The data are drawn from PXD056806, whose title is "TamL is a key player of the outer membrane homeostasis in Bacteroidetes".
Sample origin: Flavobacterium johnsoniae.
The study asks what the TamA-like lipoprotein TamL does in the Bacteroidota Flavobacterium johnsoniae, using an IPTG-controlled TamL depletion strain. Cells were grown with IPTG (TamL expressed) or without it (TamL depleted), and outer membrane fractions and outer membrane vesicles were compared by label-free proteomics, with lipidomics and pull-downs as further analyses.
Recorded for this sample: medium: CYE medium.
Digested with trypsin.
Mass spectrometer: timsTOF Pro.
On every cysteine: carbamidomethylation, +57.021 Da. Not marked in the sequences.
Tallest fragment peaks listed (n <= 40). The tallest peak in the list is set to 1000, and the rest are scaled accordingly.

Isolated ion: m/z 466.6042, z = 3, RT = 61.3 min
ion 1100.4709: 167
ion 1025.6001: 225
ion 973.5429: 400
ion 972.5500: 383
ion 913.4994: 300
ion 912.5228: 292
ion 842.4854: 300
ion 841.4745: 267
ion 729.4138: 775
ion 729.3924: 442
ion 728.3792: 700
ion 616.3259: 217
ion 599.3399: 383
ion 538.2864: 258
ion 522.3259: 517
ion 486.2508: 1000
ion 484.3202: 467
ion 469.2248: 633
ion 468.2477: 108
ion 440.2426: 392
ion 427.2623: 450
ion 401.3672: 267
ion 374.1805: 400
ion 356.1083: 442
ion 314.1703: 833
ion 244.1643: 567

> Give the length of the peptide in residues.
12 residues in total.

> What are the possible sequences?
ELAIEILKEDPK, 99%

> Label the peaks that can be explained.
y2 at 244.1643, b3 at 314.1703, b4 at 427.2623, internal LKED at 486.2508, b5-H2O at 538.2864, y5 at 616.3259, y6 at 729.4138, y7 at 842.4854

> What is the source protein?
Murein L,D-transpeptidase YcbB/YkuD (SAMN05444388_102545, A0A1M5JI62), residues 451 to 462.

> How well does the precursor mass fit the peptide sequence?
With a calculated m/z of 466.6011, the error comes to +6.7 ppm.

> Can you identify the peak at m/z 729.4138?
m/z 729.4138 is assigned as y6, that is, the last 6 residues (LKEDPK), charge 1+.

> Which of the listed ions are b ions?
b3 and b4.